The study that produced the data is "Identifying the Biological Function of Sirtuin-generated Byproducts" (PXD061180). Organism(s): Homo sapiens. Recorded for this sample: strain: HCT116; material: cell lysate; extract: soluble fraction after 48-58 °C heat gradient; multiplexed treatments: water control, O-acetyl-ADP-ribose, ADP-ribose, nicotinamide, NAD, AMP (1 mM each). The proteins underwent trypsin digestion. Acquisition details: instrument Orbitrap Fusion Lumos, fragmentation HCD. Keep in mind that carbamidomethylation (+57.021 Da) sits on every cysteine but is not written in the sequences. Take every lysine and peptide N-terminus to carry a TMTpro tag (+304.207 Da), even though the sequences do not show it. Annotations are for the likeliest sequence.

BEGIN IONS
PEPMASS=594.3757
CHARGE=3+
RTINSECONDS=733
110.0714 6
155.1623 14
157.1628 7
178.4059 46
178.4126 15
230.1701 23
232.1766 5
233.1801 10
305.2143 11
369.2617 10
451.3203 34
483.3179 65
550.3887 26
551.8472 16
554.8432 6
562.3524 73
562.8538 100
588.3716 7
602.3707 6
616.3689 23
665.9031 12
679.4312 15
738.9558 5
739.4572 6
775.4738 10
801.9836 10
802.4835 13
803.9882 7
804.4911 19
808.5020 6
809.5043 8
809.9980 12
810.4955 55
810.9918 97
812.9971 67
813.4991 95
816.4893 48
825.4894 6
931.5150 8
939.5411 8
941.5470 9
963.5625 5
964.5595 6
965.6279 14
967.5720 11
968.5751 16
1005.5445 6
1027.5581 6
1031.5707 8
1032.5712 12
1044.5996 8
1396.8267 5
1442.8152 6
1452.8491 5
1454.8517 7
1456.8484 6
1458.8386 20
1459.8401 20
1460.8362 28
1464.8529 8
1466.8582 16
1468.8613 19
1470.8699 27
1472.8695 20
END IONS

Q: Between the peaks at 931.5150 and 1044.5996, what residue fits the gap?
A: Gap: 113.0846 | Match: leucine or isoleucine (L/I) | Residue mass: 113.0841

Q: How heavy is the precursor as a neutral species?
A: 1780.105 Da, calculated as (m/z − 1.00728) × 3.

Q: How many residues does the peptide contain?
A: It contains 7 residues.

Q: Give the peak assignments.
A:
- y1 +K, 451.32
- y2 +V, 550.39
- y3 +E, 679.43
- y4 +H, 816.49
- y5 +D, 931.52
- y6 +L, 1044.60
- b1^2 +K, 369.26
- b3 +LD, 965.63
- b3^2, 483.32
- b4^2 +H, 551.85
- b5^2 +E, 616.37
- b6^2 +V, 665.90
- prec-H2O^3, 588.37
- imm. H, 110.07
- intact tag, 305.21

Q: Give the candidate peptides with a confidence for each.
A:
* KLDHEVK 99%

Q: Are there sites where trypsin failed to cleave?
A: Number missed: 1, directly after K1.

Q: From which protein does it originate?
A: Biogenesis of lysosome-related organelles complex 1 subunit 1 (BLOC1S1, P78537), residues 83 to 89.

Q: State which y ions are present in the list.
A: y1, y2, y3, y4, y5 and y6.

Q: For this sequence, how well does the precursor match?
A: Theory gives m/z 594.3749; the error is then +1.4 ppm.